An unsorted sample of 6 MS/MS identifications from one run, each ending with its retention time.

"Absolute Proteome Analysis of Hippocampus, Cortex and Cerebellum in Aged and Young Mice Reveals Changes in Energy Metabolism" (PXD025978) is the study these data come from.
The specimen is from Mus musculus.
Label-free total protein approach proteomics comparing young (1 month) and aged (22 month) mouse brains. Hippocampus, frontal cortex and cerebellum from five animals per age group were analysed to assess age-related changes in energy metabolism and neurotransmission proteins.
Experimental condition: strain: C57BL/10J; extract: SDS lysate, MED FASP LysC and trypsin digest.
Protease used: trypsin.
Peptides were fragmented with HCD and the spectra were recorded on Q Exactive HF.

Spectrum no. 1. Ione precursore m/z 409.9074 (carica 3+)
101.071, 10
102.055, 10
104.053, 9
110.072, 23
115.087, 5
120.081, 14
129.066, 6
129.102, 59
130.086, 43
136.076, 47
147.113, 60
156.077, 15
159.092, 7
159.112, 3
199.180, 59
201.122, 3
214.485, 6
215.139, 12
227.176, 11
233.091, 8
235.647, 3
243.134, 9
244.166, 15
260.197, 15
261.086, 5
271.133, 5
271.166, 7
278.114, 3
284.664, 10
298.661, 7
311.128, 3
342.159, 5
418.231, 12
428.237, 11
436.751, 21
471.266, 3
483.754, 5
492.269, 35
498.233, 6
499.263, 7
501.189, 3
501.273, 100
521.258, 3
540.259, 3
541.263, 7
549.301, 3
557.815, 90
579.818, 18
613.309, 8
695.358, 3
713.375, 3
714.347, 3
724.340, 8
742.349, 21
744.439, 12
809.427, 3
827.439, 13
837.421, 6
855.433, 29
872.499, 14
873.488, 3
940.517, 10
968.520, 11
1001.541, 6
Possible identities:
1. LLEQERAQIK: 99%
Assigned peaks:
  101.071 immonium Q
  102.055 immonium E
  129.102 y1-H2O
  130.086 y1-NH3
  147.113 y1
  199.180 a2
  215.139 int. LE-CO
  227.176 b2
  243.134 int. LE
  260.197 y2
  428.237 y7-NH3 2+
  436.751 y7 2+
  492.269 y8-H2O 2+
  501.273 y8 2+
  549.301 y9-NH3 2+
  557.815 y9 2+
  744.439 y6
  872.499 y7
  940.517 a8
  968.520 b8
  1001.541 y8
tR = 35.9 min

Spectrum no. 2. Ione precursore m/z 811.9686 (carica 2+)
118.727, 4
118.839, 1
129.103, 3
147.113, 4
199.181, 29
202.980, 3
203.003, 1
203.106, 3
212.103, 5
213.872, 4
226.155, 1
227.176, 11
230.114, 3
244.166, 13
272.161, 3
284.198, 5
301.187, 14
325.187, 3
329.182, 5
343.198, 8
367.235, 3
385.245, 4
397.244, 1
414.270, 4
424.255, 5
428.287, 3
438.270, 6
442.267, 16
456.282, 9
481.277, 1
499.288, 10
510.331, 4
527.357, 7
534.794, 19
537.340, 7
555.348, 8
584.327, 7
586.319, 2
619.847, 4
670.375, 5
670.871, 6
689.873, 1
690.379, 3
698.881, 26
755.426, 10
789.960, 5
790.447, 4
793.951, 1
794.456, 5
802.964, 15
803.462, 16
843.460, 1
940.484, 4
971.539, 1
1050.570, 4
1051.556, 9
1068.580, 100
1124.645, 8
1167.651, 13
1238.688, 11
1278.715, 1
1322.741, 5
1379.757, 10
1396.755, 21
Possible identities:
1. LIGTAVPQRTSPTGPK: 99%
Assigned peaks:
  129.103 y1-H2O
  147.113 y1
  199.181 a2
  212.103 int. GTA-H2O
  226.155 y2-H2O
  227.176 b2
  230.114 int. GTA
  244.166 y2
  272.161 int. IGT
  284.198 b3
  301.187 y3
  325.187 int. VPQ
  329.182 int. GTAV
  343.198 int. IGTA
  367.235 b4-H2O
  385.245 b4
  428.287 a5
  438.270 b5-H2O
  456.282 b5
  481.277 y5-H2O
  499.288 y5
  527.357 a6
  534.794 y10 2+
  537.340 b6-H2O
  555.348 b6
  584.327 y11 2+
  586.319 y6
  619.847 y12 2+
  670.375 y13 2+
  670.871 y13 2+ isotope
  689.873 y14-H2O 2+
  698.881 y14 2+
  755.426 y15 2+
  802.964 prec-H2O 2+
  803.462 prec-H2O 2+ isotope
  1050.570 y10-H2O
  1051.556 y10-NH3
  1068.580 y10
  1124.645 b11
  1167.651 y11
  1238.688 y12
  1322.741 b13
  1379.757 b14
  1396.755 y14
tR = 42.9 min

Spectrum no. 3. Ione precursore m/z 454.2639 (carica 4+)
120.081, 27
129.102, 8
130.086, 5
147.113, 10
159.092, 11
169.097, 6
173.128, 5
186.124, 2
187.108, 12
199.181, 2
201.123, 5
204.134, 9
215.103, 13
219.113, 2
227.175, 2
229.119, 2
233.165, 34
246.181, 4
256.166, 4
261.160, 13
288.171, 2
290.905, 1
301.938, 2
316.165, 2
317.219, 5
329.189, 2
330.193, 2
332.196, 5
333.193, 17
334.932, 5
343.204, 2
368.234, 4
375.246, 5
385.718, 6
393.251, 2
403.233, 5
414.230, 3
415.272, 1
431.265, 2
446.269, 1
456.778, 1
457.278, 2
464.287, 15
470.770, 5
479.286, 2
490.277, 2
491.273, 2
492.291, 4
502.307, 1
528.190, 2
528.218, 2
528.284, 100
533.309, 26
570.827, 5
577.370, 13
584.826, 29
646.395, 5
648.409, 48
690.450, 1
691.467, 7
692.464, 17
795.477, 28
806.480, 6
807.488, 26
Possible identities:
1. ARGTRLDGLDLISIWK: 99%
Assigned peaks:
  129.102 y1-H2O
  130.086 y1-NH3
  147.113 y1
  159.092 immonium W
  316.165 y2-NH3
  333.193 y2
  385.718 b7 2+
  414.230 b8 2+
  470.770 b9 2+
  528.284 b10 2+
  533.309 y4
  584.826 b11 2+
  646.395 y5
tR = 93.8 min

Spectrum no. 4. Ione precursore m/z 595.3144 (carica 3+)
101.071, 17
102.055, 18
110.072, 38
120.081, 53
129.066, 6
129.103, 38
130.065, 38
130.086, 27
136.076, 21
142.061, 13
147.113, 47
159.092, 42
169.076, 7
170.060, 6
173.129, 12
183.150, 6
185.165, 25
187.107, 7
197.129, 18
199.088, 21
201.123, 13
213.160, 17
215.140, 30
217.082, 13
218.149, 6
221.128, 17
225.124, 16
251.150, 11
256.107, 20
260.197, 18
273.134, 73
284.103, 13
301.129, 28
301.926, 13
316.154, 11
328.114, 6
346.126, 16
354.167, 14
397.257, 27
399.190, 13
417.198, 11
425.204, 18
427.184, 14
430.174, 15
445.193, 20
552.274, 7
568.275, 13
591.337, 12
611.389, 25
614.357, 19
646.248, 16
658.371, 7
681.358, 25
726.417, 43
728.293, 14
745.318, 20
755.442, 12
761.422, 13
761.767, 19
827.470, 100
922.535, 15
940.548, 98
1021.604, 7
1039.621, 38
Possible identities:
1. NWETDVVLTDTLHLK: 99%
Assigned peaks:
  102.055 immonium E
  110.072 immonium H
  129.103 y1-H2O
  130.086 y1-NH3
  147.113 y1
  159.092 immonium W
  185.165 int. VL-CO
  197.129 int. LT-H2O
  213.160 int. VL
  215.140 int. LT
  217.082 int. TD
  251.150 int. LH
  260.197 y2
  273.134 a2
  284.103 b2-NH3
  301.129 b2
  328.114 int. ETD-H2O
  346.126 int. ETD
  397.257 y3
  430.174 b3
  445.193 int. ETDV
  611.389 y5
  646.248 b5
  726.417 y6
  728.293 b6-NH3
  745.318 b6
  827.470 y7
  922.535 y8-H2O
  940.548 y8
  1021.604 y9-H2O
  1039.621 y9
tR = 95.6 min

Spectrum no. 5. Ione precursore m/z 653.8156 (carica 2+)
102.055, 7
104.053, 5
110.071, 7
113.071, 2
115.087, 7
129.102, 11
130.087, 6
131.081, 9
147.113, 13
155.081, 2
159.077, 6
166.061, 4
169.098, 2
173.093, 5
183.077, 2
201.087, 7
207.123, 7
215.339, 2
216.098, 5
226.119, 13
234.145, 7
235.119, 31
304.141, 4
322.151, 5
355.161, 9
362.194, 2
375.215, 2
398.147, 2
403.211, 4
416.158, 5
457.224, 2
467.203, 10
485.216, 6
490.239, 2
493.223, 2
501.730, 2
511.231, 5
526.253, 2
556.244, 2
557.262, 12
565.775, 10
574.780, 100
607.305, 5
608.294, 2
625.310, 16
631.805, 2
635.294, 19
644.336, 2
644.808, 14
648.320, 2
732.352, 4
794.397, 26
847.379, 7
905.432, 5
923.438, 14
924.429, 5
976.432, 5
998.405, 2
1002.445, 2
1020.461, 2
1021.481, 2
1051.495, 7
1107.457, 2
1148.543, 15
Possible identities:
1. GTPQEPRCGFSK: 99%
Assigned peaks:
  102.055 immonium E
  129.102 y1-H2O
  130.087 y1-NH3
  131.081 a2
  147.113 y1
  159.077 b2
  226.119 int. PQ
  234.145 y2
  355.161 int. PQE
  526.253 y9 2+
  565.775 y10-H2O 2+
  574.780 y10 2+
  625.310 y11 2+
  644.808 prec-H2O 2+
  794.397 y7
  905.432 y8-H2O
  923.438 y8
  1051.495 y9
  1148.543 y10
tR = 31.9 min

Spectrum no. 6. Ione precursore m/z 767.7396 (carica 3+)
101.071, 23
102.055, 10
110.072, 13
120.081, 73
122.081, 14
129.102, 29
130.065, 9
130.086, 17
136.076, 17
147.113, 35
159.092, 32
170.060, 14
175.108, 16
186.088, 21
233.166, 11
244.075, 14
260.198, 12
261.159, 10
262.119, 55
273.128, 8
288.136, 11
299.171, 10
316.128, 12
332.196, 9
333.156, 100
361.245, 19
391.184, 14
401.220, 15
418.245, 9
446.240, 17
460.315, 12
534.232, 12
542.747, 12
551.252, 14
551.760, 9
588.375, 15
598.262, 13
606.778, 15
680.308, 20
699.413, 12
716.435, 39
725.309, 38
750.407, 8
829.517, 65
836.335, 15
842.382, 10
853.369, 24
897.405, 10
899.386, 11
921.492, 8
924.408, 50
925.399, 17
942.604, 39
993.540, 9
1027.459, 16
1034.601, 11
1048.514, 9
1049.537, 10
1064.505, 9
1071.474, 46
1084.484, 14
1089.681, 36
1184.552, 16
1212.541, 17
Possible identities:
1. WEERGPSGQGQFLIQQVTLK: 99%
Assigned peaks:
  101.071 immonium Q
  102.055 immonium E
  120.081 immonium F
  129.102 y1-H2O
  130.086 y1-NH3
  147.113 y1
  159.092 immonium W
  186.088 int. GQ
  233.166 int. FL-CO
  260.198 y2
  261.159 int. FL
  288.136 a2
  316.128 b2
  333.156 int. GQF
  361.245 y3
  446.240 int. GQFL
  460.315 y4
  534.232 b10-NH3 2+
  542.747 b10 2+
  588.375 y5
  598.262 b11-NH3 2+
  606.778 b11 2+
  680.308 b12 2+
  699.413 y6-NH3
  716.435 y6
  829.517 y7
  842.382 b7
  899.386 b8
  942.604 y8
  993.540 y18 2+
  1027.459 b9
  1049.537 y19-NH3 2+
  1084.484 b10
  1089.681 y9
  1184.552 a11
  1212.541 b11
tR = 83.0 min